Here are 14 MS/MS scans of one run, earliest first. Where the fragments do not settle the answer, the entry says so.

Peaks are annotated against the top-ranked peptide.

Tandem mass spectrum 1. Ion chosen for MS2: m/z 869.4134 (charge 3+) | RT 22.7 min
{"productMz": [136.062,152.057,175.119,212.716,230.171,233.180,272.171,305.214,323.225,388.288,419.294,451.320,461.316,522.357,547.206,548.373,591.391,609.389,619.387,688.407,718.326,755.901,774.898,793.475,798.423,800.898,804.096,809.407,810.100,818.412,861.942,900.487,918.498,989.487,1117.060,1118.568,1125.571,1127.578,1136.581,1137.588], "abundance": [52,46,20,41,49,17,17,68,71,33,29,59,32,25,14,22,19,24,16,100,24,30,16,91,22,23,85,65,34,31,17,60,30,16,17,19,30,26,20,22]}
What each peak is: 688.407 -> b4-H3PO4 | 793.475 -> y5 | 305.214 -> tag ion | 900.487 -> b6-H3PO4 | 451.320 -> y1 | 461.316 -> b1 | 755.901 -> y11-H3PO4²⁺ | 522.357 -> y2 | 609.389 -> y3 | 591.391 -> a3 | 861.942 -> y13-H3PO4²⁺ | 774.898 -> b11-H3PO4²⁺ | 619.387 -> b3
Peptide matches: {"[+304.2071]-RSAS[+79.9663]PDYNRTNS[+79.9663]PSSAK[+304.2071]": 0.85, "[+304.2071]-RSAS[+79.9663]PDYNRTNSPS[+79.9663]SAK[+304.2071]": 0.10}
Positional isomers that this scan does not fully resolve.

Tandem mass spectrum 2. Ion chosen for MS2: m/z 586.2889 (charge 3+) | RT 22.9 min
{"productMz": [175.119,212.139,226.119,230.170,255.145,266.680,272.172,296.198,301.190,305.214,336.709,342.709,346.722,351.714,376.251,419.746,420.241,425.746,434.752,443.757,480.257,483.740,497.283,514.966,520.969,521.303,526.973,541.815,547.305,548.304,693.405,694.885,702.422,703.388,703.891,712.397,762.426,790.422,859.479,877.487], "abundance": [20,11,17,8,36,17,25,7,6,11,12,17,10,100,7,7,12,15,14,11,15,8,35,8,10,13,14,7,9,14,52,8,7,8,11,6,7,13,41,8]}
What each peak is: 351.714 -> b4-H3PO4²⁺ | 693.405 -> y6 | 859.479 -> y8-H3PO4 | 255.145 -> y2-NH3 | 497.283 -> y4 | 272.172 -> y2 | 175.119 -> y1 | 266.680 -> b2²⁺ | 226.119 -> internal-PQ | 480.257 -> y4-NH3 | 305.214 -> tag ion | 483.740 -> b6-H3PO4²⁺ | 702.422 -> b4-H3PO4 | 762.426 -> y7-H3PO4 | 376.251 -> b1 | 301.190 -> b3-H2O²⁺
Peptide matches: {"[+304.2071]-ARST[+79.9663]PS[+79.9663]PVPQPR": 0.50, "[+304.2071]-ARS[+79.9663]TPS[+79.9663]PVPQPR": 0.50}
Positional isomers that this scan does not fully resolve.

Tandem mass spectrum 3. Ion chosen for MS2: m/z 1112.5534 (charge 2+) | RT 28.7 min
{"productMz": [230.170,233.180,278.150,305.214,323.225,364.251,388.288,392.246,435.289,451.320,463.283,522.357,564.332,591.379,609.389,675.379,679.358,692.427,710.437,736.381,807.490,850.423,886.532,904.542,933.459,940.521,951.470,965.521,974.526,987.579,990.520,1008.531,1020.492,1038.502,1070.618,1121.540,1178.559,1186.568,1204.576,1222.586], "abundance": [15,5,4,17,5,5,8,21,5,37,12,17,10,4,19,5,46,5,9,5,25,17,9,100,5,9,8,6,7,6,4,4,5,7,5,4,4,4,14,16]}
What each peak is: 904.542 -> y6 | 679.358 -> b4 | 451.320 -> y1 | 807.490 -> y5 | 392.246 -> b1 | 609.389 -> y3 | 522.357 -> y2 | 850.423 -> b6 | 305.214 -> tag ion | 1222.586 -> b10-H3PO4 | 463.283 -> b2 | 564.332 -> b3 | 886.532 -> y6-H2O | 710.437 -> y4 | 951.470 -> b7 | 1038.502 -> b8 | 987.579 -> y7-H3PO4 | 1020.492 -> b8-H2O | 364.251 -> a1 | 736.381 -> b5 | 933.459 -> b7-H2O | 692.427 -> y4-H2O | 435.289 -> a2 | 1121.540 -> b9-H2O | 591.379 -> y3-H2O
Peptide matches: {"[+304.2071]-SATDGNTSTT[+79.9663]PPTSAK[+304.2071]": 0.95}

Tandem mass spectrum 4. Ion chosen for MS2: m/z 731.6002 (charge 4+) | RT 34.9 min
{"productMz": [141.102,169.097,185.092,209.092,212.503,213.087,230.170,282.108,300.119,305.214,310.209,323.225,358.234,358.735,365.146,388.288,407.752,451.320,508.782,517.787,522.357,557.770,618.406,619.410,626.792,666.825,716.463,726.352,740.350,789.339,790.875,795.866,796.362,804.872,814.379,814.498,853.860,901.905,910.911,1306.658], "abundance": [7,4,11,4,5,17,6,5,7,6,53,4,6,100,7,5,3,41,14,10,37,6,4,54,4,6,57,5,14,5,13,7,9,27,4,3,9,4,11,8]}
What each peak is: 358.735 -> y4²⁺ | 716.463 -> y4 | 619.410 -> y3 | 310.209 -> y3²⁺ | 451.320 -> y1 | 522.357 -> y2 | 804.872 -> b11-H3PO4²⁺ | 213.087 -> internal-PD | 508.782 -> b6-H3PO4²⁺ | 740.350 -> b10-H3PO4²⁺ | 910.911 -> b13-H3PO4²⁺ | 185.092 -> internal-PD-CO | 853.860 -> b11²⁺ | 300.119 -> internal-PDS | 141.102 -> internal-PA-CO | 305.214 -> tag ion | 557.770 -> b6²⁺ | 789.339 -> b10²⁺ | 282.108 -> internal-PDS-H2O | 169.097 -> internal-PA | 407.752 -> b4-H3PO4²⁺ | 814.498 -> b4-H3PO4
Peptide matches: {"[+304.2071]-RRQS[+79.9663]SDSC[+57.0215]SEEPDSTTPPAK[+304.2071]": 0.60, "[+304.2071]-RRQSS[+79.9663]DSC[+57.0215]SEEPDSTTPPAK[+304.2071]": 0.25}
Positional isomers that this scan does not fully resolve.

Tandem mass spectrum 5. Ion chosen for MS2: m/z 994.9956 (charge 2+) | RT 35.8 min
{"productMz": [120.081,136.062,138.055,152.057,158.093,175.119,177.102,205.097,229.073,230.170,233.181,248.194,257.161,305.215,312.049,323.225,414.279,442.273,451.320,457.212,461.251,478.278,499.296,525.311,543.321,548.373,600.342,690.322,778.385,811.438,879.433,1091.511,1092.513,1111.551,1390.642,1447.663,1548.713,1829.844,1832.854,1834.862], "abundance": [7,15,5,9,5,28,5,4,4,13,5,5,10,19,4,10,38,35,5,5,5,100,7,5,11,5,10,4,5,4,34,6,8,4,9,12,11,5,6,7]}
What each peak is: 478.278 -> y4 | 414.279 -> a1 | 442.273 -> b1 | 879.433 -> y8 | 175.119 -> y1 | 305.215 -> tag ion | 543.321 -> b2 | 257.161 -> y2-NH3 | 600.342 -> b3 | 1092.513 -> y10+i | 120.081 -> imm(F) | 1091.511 -> y10 | 158.093 -> y1-NH3 | 177.102 -> internal-GF-CO | 525.311 -> b2-H2O | 461.251 -> y4-NH3 | 778.385 -> y7 | 205.097 -> internal-GF | 811.438 -> b5 | 690.322 -> y6-NH3
Peptide matches: {"[+304.2071]-HTGPNSPDTANDGFVR": 0.99}

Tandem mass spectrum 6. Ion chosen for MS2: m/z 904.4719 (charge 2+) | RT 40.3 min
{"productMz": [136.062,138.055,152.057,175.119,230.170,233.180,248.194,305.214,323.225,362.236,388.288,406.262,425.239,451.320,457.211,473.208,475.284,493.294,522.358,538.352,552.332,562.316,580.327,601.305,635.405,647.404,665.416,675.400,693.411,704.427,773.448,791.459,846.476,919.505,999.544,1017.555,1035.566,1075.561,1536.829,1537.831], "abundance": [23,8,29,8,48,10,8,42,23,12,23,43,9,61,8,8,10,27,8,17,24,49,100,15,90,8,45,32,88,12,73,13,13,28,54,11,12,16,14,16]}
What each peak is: 580.327 -> b3 | 635.405 -> y3 | 693.411 -> b4 | 451.320 -> y1 | 562.316 -> b3-H2O | 665.416 -> a4 | 406.262 -> b1 | 305.214 -> tag ion | 675.400 -> b4-H2O | 919.505 -> b6 | 493.294 -> b2 | 552.332 -> a3 | 538.352 -> y2 | 1075.561 -> b8-H3PO4 | 791.459 -> y5-H3PO4 | 704.427 -> y4-H3PO4 | 1017.555 -> y7-H3PO4 | 475.284 -> b2-H2O
Peptide matches: {"[+304.2071]-TSSLPESS[+79.9663]PSK[+304.2071]": 0.95}

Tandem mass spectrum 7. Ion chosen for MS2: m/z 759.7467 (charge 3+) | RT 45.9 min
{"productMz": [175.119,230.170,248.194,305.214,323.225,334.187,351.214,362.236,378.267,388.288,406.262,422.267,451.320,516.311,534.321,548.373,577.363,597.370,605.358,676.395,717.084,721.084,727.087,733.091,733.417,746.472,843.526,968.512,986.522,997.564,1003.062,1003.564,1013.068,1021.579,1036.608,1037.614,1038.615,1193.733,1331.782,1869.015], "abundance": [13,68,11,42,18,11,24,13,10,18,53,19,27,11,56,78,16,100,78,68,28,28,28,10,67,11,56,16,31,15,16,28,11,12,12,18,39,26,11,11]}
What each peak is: 597.370 -> y8²⁺ | 548.373 -> y2 | 605.358 -> b3 | 676.395 -> b4 | 733.417 -> b5 | 843.526 -> y5 | 534.321 -> b2 | 406.262 -> b1 | 305.214 -> tag ion | 986.522 -> b8-H3PO4 | 727.087 -> p-H3PO4³⁺ | 451.320 -> y1 | 1193.733 -> y8 | 351.214 -> internal-PPR | 422.267 -> y5²⁺ | 577.363 -> a3 | 746.472 -> y4 | 516.311 -> b2-H2O | 378.267 -> a1
Peptide matches: {"[+304.2071]-TQAAGPSS[+79.9663]PPRPPTPK[+304.2071]": 0.80, "[+304.2071]-TQAAGPS[+79.9663]SPPRPPTPK[+304.2071]": 0.15}
Positional isomers that this scan does not fully resolve.

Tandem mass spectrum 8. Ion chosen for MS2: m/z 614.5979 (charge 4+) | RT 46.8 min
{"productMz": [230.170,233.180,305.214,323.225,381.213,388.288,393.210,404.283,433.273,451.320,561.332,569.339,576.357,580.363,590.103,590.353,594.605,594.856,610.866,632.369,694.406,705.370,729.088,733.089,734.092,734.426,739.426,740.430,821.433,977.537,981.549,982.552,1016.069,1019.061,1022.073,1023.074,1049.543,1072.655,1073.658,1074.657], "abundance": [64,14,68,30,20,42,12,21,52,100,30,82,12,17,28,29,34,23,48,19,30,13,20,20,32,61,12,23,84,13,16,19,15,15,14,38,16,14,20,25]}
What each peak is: 451.320 -> y1 | 569.339 -> y7²⁺ | 305.214 -> tag ion | 433.273 -> b1 | 610.866 -> b6-H3PO4²⁺ | 561.332 -> b2 | 590.353 -> p-H3PO4⁴⁺+i | 590.103 -> p-H3PO4⁴⁺ | 632.369 -> b3 | 576.357 -> b5²⁺
Peptide matches: {"[+304.2071]-QQASK[+304.2071]S[+79.9663]PYNGVRK[+304.2071]": 0.98}

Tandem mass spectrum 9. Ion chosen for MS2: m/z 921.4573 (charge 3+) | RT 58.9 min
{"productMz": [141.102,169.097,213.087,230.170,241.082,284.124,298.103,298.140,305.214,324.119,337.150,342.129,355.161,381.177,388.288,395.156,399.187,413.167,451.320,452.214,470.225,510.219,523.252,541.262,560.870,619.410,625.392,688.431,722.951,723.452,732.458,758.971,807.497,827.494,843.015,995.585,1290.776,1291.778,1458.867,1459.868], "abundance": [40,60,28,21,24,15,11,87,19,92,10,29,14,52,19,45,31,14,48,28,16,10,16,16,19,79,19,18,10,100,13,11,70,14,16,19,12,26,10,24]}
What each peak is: 723.452 -> y8-H3PO4²⁺ | 298.140 -> internal-PAE | 619.410 -> y3 | 807.497 -> y10-H3PO4²⁺ | 451.320 -> y1 | 399.187 -> internal-ETAP | 342.129 -> b3-H3PO4 | 241.082 -> b2-H3PO4 | 625.392 -> y6-H3PO4²⁺ | 305.214 -> tag ion | 560.870 -> y5-H3PO4²⁺ | 688.431 -> y4-H3PO4 | 541.262 -> internal-PAETAA | 843.015 -> y11-H3PO4²⁺ | 470.225 -> internal-PAETA | 413.167 -> b4-H3PO4 | 758.971 -> y9-H3PO4²⁺ | 510.219 -> b5-H3PO4
Peptide matches: {"[+42.0106]-S[+79.9663]ETAPAETAAPAPVEK[+304.2071]S[+79.9663]PAK[+304.2071]": 0.55, "[+42.0106]-SET[+79.9663]APAETAAPAPVEK[+304.2071]S[+79.9663]PAK[+304.2071]": 0.35, "[+42.0106]-SETAPAET[+79.9663]AAPAPVEK[+304.2071]S[+79.9663]PAK[+304.2071]": 0.10}
Positional isomers that this scan does not fully resolve.

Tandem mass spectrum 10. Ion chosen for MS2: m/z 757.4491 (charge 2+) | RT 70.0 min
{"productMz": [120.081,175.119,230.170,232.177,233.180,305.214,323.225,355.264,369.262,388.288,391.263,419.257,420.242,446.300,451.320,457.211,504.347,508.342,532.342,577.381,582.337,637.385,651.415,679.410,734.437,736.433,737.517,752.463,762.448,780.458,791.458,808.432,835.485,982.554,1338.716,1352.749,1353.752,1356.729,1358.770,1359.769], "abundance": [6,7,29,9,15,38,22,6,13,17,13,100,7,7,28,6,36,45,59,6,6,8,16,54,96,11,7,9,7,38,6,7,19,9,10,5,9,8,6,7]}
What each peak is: 419.257 -> b1 | 734.437 -> y4 | 532.342 -> b2 | 679.410 -> b3 | 508.342 -> y2 | 780.458 -> b4 | 305.214 -> tag ion | 504.347 -> a2 | 451.320 -> y1 | 835.485 -> y5 | 651.415 -> a3 | 391.263 -> a1 | 982.554 -> y6 | 752.463 -> a4 | 637.385 -> y3 | 762.448 -> b4-H2O | 120.081 -> imm(F)
Peptide matches: {"[+304.2071]-NLFTPEGK[+304.2071]": 0.99}

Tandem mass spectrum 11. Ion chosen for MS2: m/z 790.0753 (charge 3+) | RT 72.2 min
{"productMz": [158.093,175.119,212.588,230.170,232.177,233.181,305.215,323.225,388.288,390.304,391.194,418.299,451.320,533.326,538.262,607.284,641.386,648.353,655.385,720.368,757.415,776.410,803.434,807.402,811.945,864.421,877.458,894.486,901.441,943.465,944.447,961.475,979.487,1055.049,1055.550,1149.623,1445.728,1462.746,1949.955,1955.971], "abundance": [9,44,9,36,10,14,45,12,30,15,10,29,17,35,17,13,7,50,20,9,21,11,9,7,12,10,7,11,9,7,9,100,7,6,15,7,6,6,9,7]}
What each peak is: 961.475 -> y9-H3PO4 | 648.353 -> b3 | 305.215 -> tag ion | 175.119 -> y1 | 533.326 -> b2 | 418.299 -> b1 | 757.415 -> p-H3PO4³⁺ | 655.385 -> b6²⁺ | 538.262 -> y4 | 390.304 -> a1 | 607.284 -> y5-H3PO4 | 811.945 -> y12-H3PO4²⁺ | 776.410 -> b4 | 391.194 -> y3 | 864.421 -> y8-H3PO4 | 720.368 -> y6-H3PO4 | 158.093 -> y1-NH3 | 877.458 -> b5 | 807.402 -> y7-H3PO4
Peptide matches: {"[+304.2071]-LDDQTK[+304.2071]PGSLS[+79.9663]FSER": 0.98}

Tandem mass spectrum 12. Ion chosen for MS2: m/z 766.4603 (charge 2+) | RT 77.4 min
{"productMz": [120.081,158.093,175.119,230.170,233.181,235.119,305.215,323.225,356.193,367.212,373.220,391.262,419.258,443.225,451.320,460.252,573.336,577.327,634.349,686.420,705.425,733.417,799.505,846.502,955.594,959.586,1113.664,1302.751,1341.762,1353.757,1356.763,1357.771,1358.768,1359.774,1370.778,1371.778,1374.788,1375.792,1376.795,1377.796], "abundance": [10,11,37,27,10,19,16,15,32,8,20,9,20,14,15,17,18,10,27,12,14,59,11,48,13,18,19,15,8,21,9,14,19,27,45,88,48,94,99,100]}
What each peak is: 733.417 -> b5 | 846.502 -> b6 | 175.119 -> y1 | 356.193 -> y3-NH3 | 634.349 -> b4 | 419.258 -> b1 | 373.220 -> y3 | 1113.664 -> y11 | 959.586 -> b7 | 573.336 -> y5 | 460.252 -> y4 | 305.215 -> tag ion | 443.225 -> y4-NH3 | 705.425 -> a5 | 955.594 -> y9 | 686.420 -> y6 | 158.093 -> y1-NH3 | 799.505 -> y7 | 577.327 -> b3 | 391.262 -> a1
Peptide matches: {"[+304.2071]-NGTGVLILSPTR": 0.99}

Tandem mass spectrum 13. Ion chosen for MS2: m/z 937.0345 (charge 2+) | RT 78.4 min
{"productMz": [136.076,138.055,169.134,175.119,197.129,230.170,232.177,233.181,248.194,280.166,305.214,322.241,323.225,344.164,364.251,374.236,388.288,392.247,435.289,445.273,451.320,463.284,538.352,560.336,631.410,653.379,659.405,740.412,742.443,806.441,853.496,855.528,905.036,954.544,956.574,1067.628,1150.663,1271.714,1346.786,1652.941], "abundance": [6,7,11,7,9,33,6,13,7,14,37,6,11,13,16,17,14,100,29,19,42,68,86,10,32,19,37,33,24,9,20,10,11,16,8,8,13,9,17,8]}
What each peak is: 392.247 -> b1 | 538.352 -> y2 | 463.284 -> b2 | 451.320 -> y1 | 659.405 -> b4 | 305.214 -> tag ion | 740.412 -> y4 | 631.410 -> a4 | 435.289 -> a2 | 742.443 -> b5-CH4SO | 853.496 -> y5 | 653.379 -> y3 | 445.273 -> b2-H2O | 1346.786 -> y10-CH4SO | 364.251 -> a1 | 954.544 -> y6 | 344.164 -> internal-PVM[+15.9949] | 1150.663 -> y8-CH4SO | 169.134 -> internal-PV-CO | 905.036 -> p-CH4SO²⁺ | 560.336 -> b3 | 855.528 -> b6-CH4SO | 1271.714 -> b10-CH4SO | 806.441 -> b5 | 197.129 -> internal-PV | 956.574 -> b7-CH4SO | 1067.628 -> y7
Peptide matches: {"[+304.2071]-SAPVM[+15.9949]LTLSDSK[+304.2071]": 0.99}

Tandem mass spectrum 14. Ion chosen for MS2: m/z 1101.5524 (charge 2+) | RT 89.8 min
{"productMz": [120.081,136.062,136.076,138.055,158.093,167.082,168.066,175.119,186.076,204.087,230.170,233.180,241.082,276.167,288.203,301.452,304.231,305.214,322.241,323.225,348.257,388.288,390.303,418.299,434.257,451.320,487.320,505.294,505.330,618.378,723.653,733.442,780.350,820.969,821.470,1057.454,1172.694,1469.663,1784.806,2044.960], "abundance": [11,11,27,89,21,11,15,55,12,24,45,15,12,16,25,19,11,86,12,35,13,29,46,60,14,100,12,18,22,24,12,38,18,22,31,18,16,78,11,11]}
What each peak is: 305.214 -> tag ion | 1469.663 -> y12 | 418.299 -> b1 | 175.119 -> y1 | 390.303 -> a1 | 733.442 -> b4 | 136.076 -> imm(Y) | 288.203 -> y2 | 505.330 -> b2 | 158.093 -> y1-NH3 | 780.350 -> y6 | 1057.454 -> y8 | 487.320 -> b2-H2O | 1784.806 -> y15
Peptide matches: {"[+304.2071]-LSLDGQNIYNAC[+57.0215]C[+57.0215]TLR": 0.90}

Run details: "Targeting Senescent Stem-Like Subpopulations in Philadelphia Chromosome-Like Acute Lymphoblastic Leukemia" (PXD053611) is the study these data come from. The origin of the sample is Mus musculus. Sample details: run type: fraction series; material: leukemia cells from xenograft; health: CRLF2-rearranged Ph-like B-cell acute lymphoblastic leukemia; treatment: ruxolitinib in vivo; extract: TiO2 phosphopeptide enrichment; mixed channels: ruxolitinib 0, 3, 7, 28, 56 days in two xenograft models; fraction: 19. The digestion used trypsin. The fragmentation method was HCD, and the measurements were made on Q Exactive HF.